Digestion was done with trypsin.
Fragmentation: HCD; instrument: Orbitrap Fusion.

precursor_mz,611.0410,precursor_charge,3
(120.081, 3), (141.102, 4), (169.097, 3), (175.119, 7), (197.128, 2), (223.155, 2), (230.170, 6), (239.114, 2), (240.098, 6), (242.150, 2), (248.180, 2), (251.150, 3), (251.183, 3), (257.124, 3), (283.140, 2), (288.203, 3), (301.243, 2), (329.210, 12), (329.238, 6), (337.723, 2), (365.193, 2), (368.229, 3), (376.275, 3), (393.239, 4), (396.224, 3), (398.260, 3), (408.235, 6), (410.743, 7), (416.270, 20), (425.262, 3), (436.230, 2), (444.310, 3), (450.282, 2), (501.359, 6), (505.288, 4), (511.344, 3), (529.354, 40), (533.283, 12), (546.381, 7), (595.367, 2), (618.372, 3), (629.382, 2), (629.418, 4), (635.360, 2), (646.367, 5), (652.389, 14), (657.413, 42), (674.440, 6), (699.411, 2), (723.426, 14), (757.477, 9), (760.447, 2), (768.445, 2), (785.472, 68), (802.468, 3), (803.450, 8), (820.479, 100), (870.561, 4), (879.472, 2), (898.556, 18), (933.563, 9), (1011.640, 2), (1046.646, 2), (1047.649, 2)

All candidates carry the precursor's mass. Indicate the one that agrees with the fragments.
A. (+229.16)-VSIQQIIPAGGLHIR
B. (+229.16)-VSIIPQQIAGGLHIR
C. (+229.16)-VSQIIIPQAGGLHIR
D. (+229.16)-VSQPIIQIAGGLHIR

A: (+229.16)-VSIQQIIPAGGLHIR. b and y ions matched in the spectrum: 17 for A, 9 for B, 9 for C and 8 for D.

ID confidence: 99%
Assigned peaks:
- int. PA-CO, 141.102
- int. PA, 169.097
- y(1), 175.119
- int. LH-CO, 223.155
- cleaved tag, 230.170
- int. IQ, 242.150
- int. LH, 251.150
- int. QQ, 257.124
- int. PAGG, 283.140
- y(2), 288.203
- a(1), 301.243
- b(1), 329.238
- int. GGLH, 365.193
- int. PAGGL, 396.224
- b(2)-H2O, 398.260
- y(3)-NH3, 408.235
- y(8)(2+), 410.743
- b(2), 416.270
- y(3), 425.262
- a(3), 501.359
- b(3)-H2O, 511.344
- b(3), 529.354
- int. PAGGLH, 533.283
- y(5), 595.367
- a(4), 629.418
- y(6)-NH3, 635.360
- y(6), 652.389
- b(4), 657.413
- y(7), 723.426
- a(5), 757.477
- b(5)-NH3, 768.445
- b(5), 785.472
- y(8)-NH3, 803.450
- y(8), 820.479
- a(6), 870.561
- b(6), 898.556
- y(9), 933.563
- b(7), 1011.640
- y(10), 1046.646
- y(10) iso1, 1047.649